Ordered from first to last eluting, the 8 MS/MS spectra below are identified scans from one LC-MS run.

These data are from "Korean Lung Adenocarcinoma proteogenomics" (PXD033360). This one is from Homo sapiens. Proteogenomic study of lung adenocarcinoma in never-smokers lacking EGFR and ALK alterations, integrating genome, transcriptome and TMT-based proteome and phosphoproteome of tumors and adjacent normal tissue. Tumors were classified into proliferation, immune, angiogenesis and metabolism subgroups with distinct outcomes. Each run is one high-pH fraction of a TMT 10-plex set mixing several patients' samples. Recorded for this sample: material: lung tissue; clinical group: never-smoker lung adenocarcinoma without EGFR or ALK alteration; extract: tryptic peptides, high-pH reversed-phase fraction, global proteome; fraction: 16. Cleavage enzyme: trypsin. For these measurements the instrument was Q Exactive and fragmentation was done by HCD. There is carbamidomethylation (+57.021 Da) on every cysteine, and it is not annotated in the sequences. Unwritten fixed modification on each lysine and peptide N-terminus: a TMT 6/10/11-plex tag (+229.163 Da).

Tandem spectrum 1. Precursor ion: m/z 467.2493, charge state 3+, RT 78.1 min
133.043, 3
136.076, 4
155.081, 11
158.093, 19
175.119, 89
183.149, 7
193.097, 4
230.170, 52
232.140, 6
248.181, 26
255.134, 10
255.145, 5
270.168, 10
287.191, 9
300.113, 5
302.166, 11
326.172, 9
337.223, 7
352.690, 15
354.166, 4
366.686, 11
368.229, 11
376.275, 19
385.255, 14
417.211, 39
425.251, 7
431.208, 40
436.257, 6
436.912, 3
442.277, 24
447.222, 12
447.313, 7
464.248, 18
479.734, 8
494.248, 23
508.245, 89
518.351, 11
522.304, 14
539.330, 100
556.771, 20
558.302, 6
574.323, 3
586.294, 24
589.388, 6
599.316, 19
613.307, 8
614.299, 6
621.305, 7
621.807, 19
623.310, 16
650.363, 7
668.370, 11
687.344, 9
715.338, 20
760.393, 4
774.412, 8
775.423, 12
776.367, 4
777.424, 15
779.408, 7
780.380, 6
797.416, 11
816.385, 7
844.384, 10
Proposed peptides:
1) GCREEPGPLR - very high
Modifications: only the fixed ones | Calculated monoisotopic mass: 1398.7241 Da | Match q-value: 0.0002
Interpreted peaks:
133.043, 3 <immonium C(cam)>
136.076, 4 <unassigned>
155.081, 11 <int. PG>
158.093, 19 <y1-17>
175.119, 89 <y1>
183.149, 7 <unassigned>
193.097, 4 <unassigned>
230.170, 52 <cleaved tag>
232.140, 6 <unassigned>
248.181, 26 <unassigned>
255.134, 10 <unassigned>
255.145, 5 <unassigned>
270.168, 10 <y5^2>
287.191, 9 <b1>
300.113, 5 <unassigned>
302.166, 11 <b3^2>
326.172, 9 <unassigned>
337.223, 7 <unassigned>
352.690, 15 <unassigned>
354.166, 4 <unassigned>
366.686, 11 <b4^2>
368.229, 11 <y3-17>
376.275, 19 <unassigned>
385.255, 14 <y3>
417.211, 39 <unassigned>
425.251, 7 <y4-17>
431.208, 40 <b5^2>
436.257, 6 <unassigned>
436.912, 3 <unassigned>
442.277, 24 <y4>
447.222, 12 <b2>
447.313, 7 <unassigned>
464.248, 18 <unassigned>
479.734, 8 <b6^2>
494.248, 23 <unassigned>
508.245, 89 <b7^2>
518.351, 11 <unassigned>
522.304, 14 <y5-17>
539.330, 100 <y5>
556.771, 20 <b8^2>
558.302, 6 <unassigned>
574.323, 3 <unassigned>
586.294, 24 <b3-17>
589.388, 6 <unassigned>
599.316, 19 <unassigned>
613.307, 8 <b9^2>
614.299, 6 <unassigned>
621.305, 7 <unassigned>
621.807, 19 <unassigned>
623.310, 16 <unassigned>
650.363, 7 <y6-18>
668.370, 11 <y6>
687.344, 9 <unassigned>
715.338, 20 <b4-17>
760.393, 4 <unassigned>
774.412, 8 <unassigned>
775.423, 12 <unassigned>
776.367, 4 <unassigned>
777.424, 15 <unassigned>
779.408, 7 <y7-18>
780.380, 6 <unassigned>
797.416, 11 <y7>
816.385, 7 <unassigned>
844.384, 10 <b5-17>

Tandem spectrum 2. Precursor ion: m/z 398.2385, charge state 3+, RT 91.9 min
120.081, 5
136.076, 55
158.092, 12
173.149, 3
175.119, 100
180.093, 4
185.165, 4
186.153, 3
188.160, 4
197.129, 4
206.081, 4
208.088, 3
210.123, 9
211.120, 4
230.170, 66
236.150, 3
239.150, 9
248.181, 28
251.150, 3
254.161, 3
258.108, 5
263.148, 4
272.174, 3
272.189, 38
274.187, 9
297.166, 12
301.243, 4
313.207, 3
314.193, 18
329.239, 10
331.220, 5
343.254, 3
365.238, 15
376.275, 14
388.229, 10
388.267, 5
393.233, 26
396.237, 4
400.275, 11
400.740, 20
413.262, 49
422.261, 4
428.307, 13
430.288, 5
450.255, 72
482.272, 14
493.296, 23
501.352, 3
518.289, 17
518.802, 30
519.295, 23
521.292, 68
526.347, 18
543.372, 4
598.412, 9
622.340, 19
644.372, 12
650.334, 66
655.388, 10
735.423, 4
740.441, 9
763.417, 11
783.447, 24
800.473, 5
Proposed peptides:
1) YGAEIVRR - very high
Modifications: only the fixed ones | Calculated monoisotopic mass: 1191.6927 Da | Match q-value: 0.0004
Interpreted peaks:
120.081, 5 <unassigned>
136.076, 55 <immonium Y>
158.092, 12 <y1-17>
173.149, 3 <unassigned>
175.119, 100 <y1>
180.093, 4 <unassigned>
185.165, 4 <unassigned>
186.153, 3 <unassigned>
188.160, 4 <unassigned>
197.129, 4 <unassigned>
206.081, 4 <unassigned>
208.088, 3 <unassigned>
210.123, 9 <unassigned>
211.120, 4 <unassigned>
230.170, 66 <cleaved tag>
236.150, 3 <unassigned>
239.150, 9 <unassigned>
248.181, 28 <unassigned>
251.150, 3 <unassigned>
254.161, 3 <unassigned>
258.108, 5 <int. GAE>
263.148, 4 <unassigned>
272.174, 3 <unassigned>
272.189, 38 <y4^2>
274.187, 9 <unassigned>
297.166, 12 <unassigned>
301.243, 4 <unassigned>
313.207, 3 <y2-18>
314.193, 18 <y2-17>
329.239, 10 <unassigned>
331.220, 5 <y2>
343.254, 3 <unassigned>
365.238, 15 <a1>
376.275, 14 <unassigned>
388.229, 10 <unassigned>
388.267, 5 <unassigned>
393.233, 26 <b1>
396.237, 4 <unassigned>
400.275, 11 <unassigned>
400.740, 20 <y7^2>
413.262, 49 <y3-17>
422.261, 4 <a2>
428.307, 13 <unassigned>
430.288, 5 <y3>
450.255, 72 <b2>
482.272, 14 <unassigned>
493.296, 23 <a3>
501.352, 3 <unassigned>
518.289, 17 <unassigned>
518.802, 30 <unassigned>
519.295, 23 <unassigned>
521.292, 68 <b3>
526.347, 18 <y4-17>
543.372, 4 <y4>
598.412, 9 <unassigned>
622.340, 19 <a4>
644.372, 12 <unassigned>
650.334, 66 <b4>
655.388, 10 <y5-17>
735.423, 4 <a5>
740.441, 9 <unassigned>
763.417, 11 <b5>
783.447, 24 <y7-17>
800.473, 5 <y7>

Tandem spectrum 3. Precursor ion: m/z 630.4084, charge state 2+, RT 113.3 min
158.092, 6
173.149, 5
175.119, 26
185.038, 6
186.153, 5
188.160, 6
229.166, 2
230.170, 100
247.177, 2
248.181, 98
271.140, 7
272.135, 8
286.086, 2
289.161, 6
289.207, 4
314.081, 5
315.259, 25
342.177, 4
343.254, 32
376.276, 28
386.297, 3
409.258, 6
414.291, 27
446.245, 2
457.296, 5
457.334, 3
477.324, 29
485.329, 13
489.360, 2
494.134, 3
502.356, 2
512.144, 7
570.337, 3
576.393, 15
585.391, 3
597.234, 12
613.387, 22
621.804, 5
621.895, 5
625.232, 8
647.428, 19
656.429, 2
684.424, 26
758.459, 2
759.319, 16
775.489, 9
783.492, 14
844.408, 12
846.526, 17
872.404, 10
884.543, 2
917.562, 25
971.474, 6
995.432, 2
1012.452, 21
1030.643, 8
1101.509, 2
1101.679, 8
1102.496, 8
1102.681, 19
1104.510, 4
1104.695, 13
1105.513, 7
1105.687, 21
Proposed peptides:
1) IAAQAVTK - very high
Modifications: only the fixed ones | Calculated monoisotopic mass: 1258.8015 Da | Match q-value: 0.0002
Interpreted peaks:
158.092, 6 <unassigned>
173.149, 5 <unassigned>
175.119, 26 <unassigned>
185.038, 6 <unassigned>
186.153, 5 <unassigned>
188.160, 6 <unassigned>
229.166, 2 <unassigned>
230.170, 100 <cleaved tag>
247.177, 2 <unassigned>
248.181, 98 <unassigned>
271.140, 7 <int. AAQ>
272.135, 8 <unassigned>
286.086, 2 <unassigned>
289.161, 6 <unassigned>
289.207, 4 <unassigned>
314.081, 5 <unassigned>
315.259, 25 <a1>
342.177, 4 <int. AAQA>
343.254, 32 <b1>
376.276, 28 <y1>
386.297, 3 <a2>
409.258, 6 <unassigned>
414.291, 27 <b2>
446.245, 2 <unassigned>
457.296, 5 <unassigned>
457.334, 3 <a3>
477.324, 29 <y2>
485.329, 13 <b3>
489.360, 2 <unassigned>
494.134, 3 <unassigned>
502.356, 2 <unassigned>
512.144, 7 <unassigned>
570.337, 3 <unassigned>
576.393, 15 <y3>
585.391, 3 <a4>
597.234, 12 <unassigned>
613.387, 22 <b4>
621.804, 5 <unassigned>
621.895, 5 <precursor-17^2>
625.232, 8 <unassigned>
647.428, 19 <y4>
656.429, 2 <a5>
684.424, 26 <b5>
758.459, 2 <y5-17>
759.319, 16 <unassigned>
775.489, 9 <y5>
783.492, 14 <b6>
844.408, 12 <unassigned>
846.526, 17 <y6>
872.404, 10 <unassigned>
884.543, 2 <b7>
917.562, 25 <y7>
971.474, 6 <unassigned>
995.432, 2 <unassigned>
1012.452, 21 <unassigned>
1030.643, 8 <unassigned>
1101.509, 2 <unassigned>
1101.679, 8 <unassigned>
1102.496, 8 <unassigned>
1102.681, 19 <unassigned>
1104.510, 4 <unassigned>
1104.695, 13 <unassigned>
1105.513, 7 <unassigned>
1105.687, 21 <unassigned>

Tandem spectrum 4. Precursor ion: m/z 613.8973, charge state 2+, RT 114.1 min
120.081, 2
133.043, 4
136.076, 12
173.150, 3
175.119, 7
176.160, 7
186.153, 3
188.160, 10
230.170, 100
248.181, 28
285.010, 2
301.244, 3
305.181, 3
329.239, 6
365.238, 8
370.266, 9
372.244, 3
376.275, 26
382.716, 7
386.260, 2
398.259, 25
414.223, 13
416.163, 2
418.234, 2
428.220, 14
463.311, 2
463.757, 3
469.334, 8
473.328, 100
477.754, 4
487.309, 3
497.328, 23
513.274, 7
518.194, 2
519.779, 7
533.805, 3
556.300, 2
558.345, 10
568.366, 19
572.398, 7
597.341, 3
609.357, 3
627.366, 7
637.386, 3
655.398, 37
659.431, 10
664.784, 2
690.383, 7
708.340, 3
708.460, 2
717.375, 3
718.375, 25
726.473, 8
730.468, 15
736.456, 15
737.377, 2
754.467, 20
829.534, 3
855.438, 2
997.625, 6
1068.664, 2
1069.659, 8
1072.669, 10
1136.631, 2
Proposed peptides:
1) PAVASVPK - very high
Modifications: only the fixed ones | Calculated monoisotopic mass: 1225.7800 Da | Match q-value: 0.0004
Interpreted peaks:
120.081, 2 <unassigned>
133.043, 4 <unassigned>
136.076, 12 <unassigned>
173.150, 3 <unassigned>
175.119, 7 <unassigned>
176.160, 7 <unassigned>
186.153, 3 <unassigned>
188.160, 10 <unassigned>
230.170, 100 <cleaved tag>
248.181, 28 <unassigned>
285.010, 2 <unassigned>
301.244, 3 <unassigned>
305.181, 3 <unassigned>
329.239, 6 <unassigned>
365.238, 8 <unassigned>
370.266, 9 <a2>
372.244, 3 <unassigned>
376.275, 26 <y1>
382.716, 7 <unassigned>
386.260, 2 <unassigned>
398.259, 25 <b2>
414.223, 13 <unassigned>
416.163, 2 <unassigned>
418.234, 2 <unassigned>
428.220, 14 <unassigned>
463.311, 2 <unassigned>
463.757, 3 <unassigned>
469.334, 8 <a3>
473.328, 100 <y2>
477.754, 4 <unassigned>
487.309, 3 <unassigned>
497.328, 23 <b3>
513.274, 7 <unassigned>
518.194, 2 <unassigned>
519.779, 7 <unassigned>
533.805, 3 <unassigned>
556.300, 2 <unassigned>
558.345, 10 <unassigned>
568.366, 19 <b4>
572.398, 7 <y3>
597.341, 3 <unassigned>
609.357, 3 <unassigned>
627.366, 7 <unassigned>
637.386, 3 <b5-18>
655.398, 37 <b5>
659.431, 10 <y4>
664.784, 2 <unassigned>
690.383, 7 <unassigned>
708.340, 3 <unassigned>
708.460, 2 <unassigned>
717.375, 3 <unassigned>
718.375, 25 <unassigned>
726.473, 8 <a6>
730.468, 15 <y5>
736.456, 15 <b6-18>
737.377, 2 <unassigned>
754.467, 20 <b6>
829.534, 3 <y6>
855.438, 2 <unassigned>
997.625, 6 <unassigned>
1068.664, 2 <unassigned>
1069.659, 8 <unassigned>
1072.669, 10 <unassigned>
1136.631, 2 <unassigned>

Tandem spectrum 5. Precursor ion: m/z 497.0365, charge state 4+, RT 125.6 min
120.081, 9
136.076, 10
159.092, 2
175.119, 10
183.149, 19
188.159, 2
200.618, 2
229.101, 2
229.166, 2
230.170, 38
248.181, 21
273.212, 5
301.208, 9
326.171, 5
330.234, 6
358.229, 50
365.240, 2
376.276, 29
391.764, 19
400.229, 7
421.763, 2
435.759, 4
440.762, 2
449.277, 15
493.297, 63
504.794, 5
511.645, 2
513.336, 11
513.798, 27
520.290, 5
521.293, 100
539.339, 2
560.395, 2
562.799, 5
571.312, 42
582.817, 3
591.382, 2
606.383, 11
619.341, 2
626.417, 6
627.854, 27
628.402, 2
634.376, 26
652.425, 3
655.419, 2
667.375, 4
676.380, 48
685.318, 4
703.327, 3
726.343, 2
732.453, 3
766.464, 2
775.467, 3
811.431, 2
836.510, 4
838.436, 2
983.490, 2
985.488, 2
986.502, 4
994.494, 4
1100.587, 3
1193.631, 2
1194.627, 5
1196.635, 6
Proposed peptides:
1) AGYIPIDEDRLHK - very high
Modifications: only the fixed ones | Calculated monoisotopic mass: 1984.1148 Da | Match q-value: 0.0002
Interpreted peaks:
120.081, 9 <unassigned>
136.076, 10 <immonium Y>
159.092, 2 <unassigned>
175.119, 10 <unassigned>
183.149, 19 <unassigned>
188.159, 2 <unassigned>
200.618, 2 <unassigned>
229.101, 2 <unassigned>
229.166, 2 <unassigned>
230.170, 38 <cleaved tag>
248.181, 21 <unassigned>
273.212, 5 <a1>
301.208, 9 <b1>
326.171, 5 <int. PID>
330.234, 6 <a2>
358.229, 50 <b2>
365.240, 2 <unassigned>
376.276, 29 <y1>
391.764, 19 <y4^2>
400.229, 7 <unassigned>
421.763, 2 <unassigned>
435.759, 4 <unassigned>
440.762, 2 <y5-17^2>
449.277, 15 <y5^2>
493.297, 63 <a3>
504.794, 5 <y6-18^2>
511.645, 2 <unassigned>
513.336, 11 <y2>
513.798, 27 <y6^2>
520.290, 5 <unassigned>
521.293, 100 <b3>
539.339, 2 <unassigned>
560.395, 2 <unassigned>
562.799, 5 <y7-17^2>
571.312, 42 <y7^2>
582.817, 3 <unassigned>
591.382, 2 <unassigned>
606.383, 11 <a4>
619.341, 2 <y8-17^2>
626.417, 6 <y3>
627.854, 27 <y8^2>
628.402, 2 <unassigned>
634.376, 26 <b4>
652.425, 3 <unassigned>
655.419, 2 <unassigned>
667.375, 4 <y9-18^2>
676.380, 48 <y9^2>
685.318, 4 <unassigned>
703.327, 3 <unassigned>
726.343, 2 <int. PIDEDR>
732.453, 3 <unassigned>
766.464, 2 <unassigned>
775.467, 3 <unassigned>
811.431, 2 <unassigned>
836.510, 4 <unassigned>
838.436, 2 <unassigned>
983.490, 2 <unassigned>
985.488, 2 <unassigned>
986.502, 4 <unassigned>
994.494, 4 <unassigned>
1100.587, 3 <unassigned>
1193.631, 2 <unassigned>
1194.627, 5 <unassigned>
1196.635, 6 <unassigned>

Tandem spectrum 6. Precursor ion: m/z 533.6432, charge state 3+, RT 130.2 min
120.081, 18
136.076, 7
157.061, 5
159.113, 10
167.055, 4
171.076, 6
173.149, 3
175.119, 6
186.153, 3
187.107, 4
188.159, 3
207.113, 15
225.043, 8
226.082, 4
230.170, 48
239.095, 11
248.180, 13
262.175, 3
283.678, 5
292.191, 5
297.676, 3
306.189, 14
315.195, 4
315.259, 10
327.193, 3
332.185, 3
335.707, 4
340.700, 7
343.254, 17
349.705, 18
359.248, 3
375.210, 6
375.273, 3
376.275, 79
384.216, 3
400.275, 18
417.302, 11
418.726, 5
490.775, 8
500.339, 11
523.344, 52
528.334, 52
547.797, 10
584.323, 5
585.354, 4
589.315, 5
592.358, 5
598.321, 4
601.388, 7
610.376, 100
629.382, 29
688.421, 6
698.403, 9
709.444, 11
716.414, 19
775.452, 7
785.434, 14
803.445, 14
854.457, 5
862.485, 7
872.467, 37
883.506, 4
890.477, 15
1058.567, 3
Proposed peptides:
1) IGQTSSSVSFK - very high
Modifications: only the fixed ones | Calculated monoisotopic mass: 1597.9081 Da | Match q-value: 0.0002
Interpreted peaks:
120.081, 18 <immonium F>
136.076, 7 <unassigned>
157.061, 5 <unassigned>
159.113, 10 <int. SV-28>
167.055, 4 <unassigned>
171.076, 6 <unassigned>
173.149, 3 <unassigned>
175.119, 6 <unassigned>
186.153, 3 <unassigned>
187.107, 4 <int. SV>
188.159, 3 <unassigned>
207.113, 15 <unassigned>
225.043, 8 <unassigned>
226.082, 4 <unassigned>
230.170, 48 <cleaved tag>
239.095, 11 <unassigned>
248.180, 13 <unassigned>
262.175, 3 <y2^2>
283.678, 5 <unassigned>
292.191, 5 <unassigned>
297.676, 3 <unassigned>
306.189, 14 <unassigned>
315.195, 4 <unassigned>
315.259, 10 <a1>
327.193, 3 <unassigned>
332.185, 3 <unassigned>
335.707, 4 <unassigned>
340.700, 7 <unassigned>
343.254, 17 <b1>
349.705, 18 <unassigned>
359.248, 3 <y1-17>
375.210, 6 <unassigned>
375.273, 3 <unassigned>
376.275, 79 <y1>
384.216, 3 <unassigned>
400.275, 18 <b2>
417.302, 11 <unassigned>
418.726, 5 <unassigned>
490.775, 8 <unassigned>
500.339, 11 <a3>
523.344, 52 <y2>
528.334, 52 <b3>
547.797, 10 <unassigned>
584.323, 5 <unassigned>
585.354, 4 <unassigned>
589.315, 5 <unassigned>
592.358, 5 <unassigned>
598.321, 4 <unassigned>
601.388, 7 <a4>
610.376, 100 <y3>
629.382, 29 <b4>
688.421, 6 <a5>
698.403, 9 <b5-18>
709.444, 11 <y4>
716.414, 19 <b5>
775.452, 7 <a6>
785.434, 14 <b6-18>
803.445, 14 <b6>
854.457, 5 <unassigned>
862.485, 7 <a7>
872.467, 37 <b7-18>
883.506, 4 <y6>
890.477, 15 <b7>
1058.567, 3 <b9-18>

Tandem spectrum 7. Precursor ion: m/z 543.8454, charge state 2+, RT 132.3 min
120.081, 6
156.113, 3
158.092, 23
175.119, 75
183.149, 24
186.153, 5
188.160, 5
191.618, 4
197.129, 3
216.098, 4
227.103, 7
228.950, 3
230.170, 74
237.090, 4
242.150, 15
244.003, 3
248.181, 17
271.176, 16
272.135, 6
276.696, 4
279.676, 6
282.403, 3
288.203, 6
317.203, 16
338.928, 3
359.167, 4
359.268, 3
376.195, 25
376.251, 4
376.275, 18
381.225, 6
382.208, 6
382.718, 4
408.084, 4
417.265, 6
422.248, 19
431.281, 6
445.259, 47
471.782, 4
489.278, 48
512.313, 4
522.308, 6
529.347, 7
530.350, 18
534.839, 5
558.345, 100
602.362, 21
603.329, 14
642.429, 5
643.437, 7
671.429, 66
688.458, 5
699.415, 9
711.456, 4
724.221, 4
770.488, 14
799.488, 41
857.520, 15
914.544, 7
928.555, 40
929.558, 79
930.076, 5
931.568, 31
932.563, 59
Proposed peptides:
1) SQLLQLR - very high
Modifications: only the fixed ones | Calculated monoisotopic mass: 1085.6760 Da | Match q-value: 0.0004
Interpreted peaks:
120.081, 6 <unassigned>
156.113, 3 <unassigned>
158.092, 23 <y1-17>
175.119, 75 <y1>
183.149, 24 <unassigned>
186.153, 5 <unassigned>
188.160, 5 <unassigned>
191.618, 4 <unassigned>
197.129, 3 <unassigned>
216.098, 4 <unassigned>
227.103, 7 <unassigned>
228.950, 3 <unassigned>
230.170, 74 <cleaved tag>
237.090, 4 <unassigned>
242.150, 15 <int. QL>
244.003, 3 <unassigned>
248.181, 17 <unassigned>
271.176, 16 <y2-17>
272.135, 6 <unassigned>
276.696, 4 <unassigned>
279.676, 6 <unassigned>
282.403, 3 <unassigned>
288.203, 6 <y2>
317.203, 16 <b1>
338.928, 3 <unassigned>
359.167, 4 <unassigned>
359.268, 3 <unassigned>
376.195, 25 <unassigned>
376.251, 4 <unassigned>
376.275, 18 <unassigned>
381.225, 6 <unassigned>
382.208, 6 <unassigned>
382.718, 4 <unassigned>
408.084, 4 <unassigned>
417.265, 6 <a2>
422.248, 19 <unassigned>
431.281, 6 <unassigned>
445.259, 47 <b2>
471.782, 4 <unassigned>
489.278, 48 <unassigned>
512.313, 4 <y4-17>
522.308, 6 <unassigned>
529.347, 7 <y4>
530.350, 18 <a3>
534.839, 5 <precursor-18^2>
558.345, 100 <b3>
602.362, 21 <unassigned>
603.329, 14 <unassigned>
642.429, 5 <y5>
643.437, 7 <a4>
671.429, 66 <b4>
688.458, 5 <unassigned>
699.415, 9 <unassigned>
711.456, 4 <unassigned>
724.221, 4 <unassigned>
770.488, 14 <y6>
799.488, 41 <b5>
857.520, 15 <unassigned>
914.544, 7 <unassigned>
928.555, 40 <unassigned>
929.558, 79 <unassigned>
930.076, 5 <unassigned>
931.568, 31 <unassigned>
932.563, 59 <unassigned>

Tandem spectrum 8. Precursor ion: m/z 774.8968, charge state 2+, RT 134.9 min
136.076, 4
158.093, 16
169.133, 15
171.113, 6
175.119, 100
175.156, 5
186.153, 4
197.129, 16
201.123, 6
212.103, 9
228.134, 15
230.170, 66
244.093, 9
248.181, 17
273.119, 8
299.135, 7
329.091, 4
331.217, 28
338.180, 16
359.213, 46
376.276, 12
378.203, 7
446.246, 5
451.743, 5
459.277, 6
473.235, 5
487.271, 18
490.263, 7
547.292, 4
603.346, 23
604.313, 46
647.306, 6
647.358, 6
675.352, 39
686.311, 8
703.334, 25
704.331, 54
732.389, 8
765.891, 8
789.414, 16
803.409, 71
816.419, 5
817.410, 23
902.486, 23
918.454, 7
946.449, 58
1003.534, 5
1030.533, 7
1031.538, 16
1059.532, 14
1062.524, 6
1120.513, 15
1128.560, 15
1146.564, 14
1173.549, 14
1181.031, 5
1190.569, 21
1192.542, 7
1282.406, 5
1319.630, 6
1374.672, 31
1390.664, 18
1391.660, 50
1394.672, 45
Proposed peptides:
1) EQCGLELSIDR - very high
Modifications: only the fixed ones | Calculated monoisotopic mass: 1547.7816 Da | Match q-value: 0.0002
Interpreted peaks:
136.076, 4 <unassigned>
158.093, 16 <y1-17>
169.133, 15 <unassigned>
171.113, 6 <int. GL>
175.119, 100 <y1>
175.156, 5 <unassigned>
186.153, 4 <unassigned>
197.129, 16 <unassigned>
201.123, 6 <int. LS>
212.103, 9 <unassigned>
228.134, 15 <unassigned>
230.170, 66 <cleaved tag>
244.093, 9 <unassigned>
248.181, 17 <unassigned>
273.119, 8 <y2-17>
299.135, 7 <unassigned>
329.091, 4 <unassigned>
331.217, 28 <a1>
338.180, 16 <unassigned>
359.213, 46 <b1>
376.276, 12 <unassigned>
378.203, 7 <unassigned>
446.246, 5 <unassigned>
451.743, 5 <unassigned>
459.277, 6 <a2>
473.235, 5 <y4-17>
487.271, 18 <b2>
490.263, 7 <y4>
547.292, 4 <unassigned>
603.346, 23 <y5>
604.313, 46 <unassigned>
647.306, 6 <b3>
647.358, 6 <unassigned>
675.352, 39 <unassigned>
686.311, 8 <b4-18>
703.334, 25 <unassigned>
704.331, 54 <unassigned>
732.389, 8 <y6>
765.891, 8 <precursor-18^2>
789.414, 16 <a5>
803.409, 71 <unassigned>
816.419, 5 <unassigned>
817.410, 23 <b5>
902.486, 23 <y8>
918.454, 7 <a6>
946.449, 58 <b6>
1003.534, 5 <unassigned>
1030.533, 7 <unassigned>
1031.538, 16 <a7>
1059.532, 14 <b7>
1062.524, 6 <y9>
1120.513, 15 <unassigned>
1128.560, 15 <b8-18>
1146.564, 14 <b8>
1173.549, 14 <y10-17>
1181.031, 5 <unassigned>
1190.569, 21 <unassigned>
1192.542, 7 <unassigned>
1282.406, 5 <unassigned>
1319.630, 6 <unassigned>
1374.672, 31 <b10>
1390.664, 18 <unassigned>
1391.660, 50 <unassigned>
1394.672, 45 <unassigned>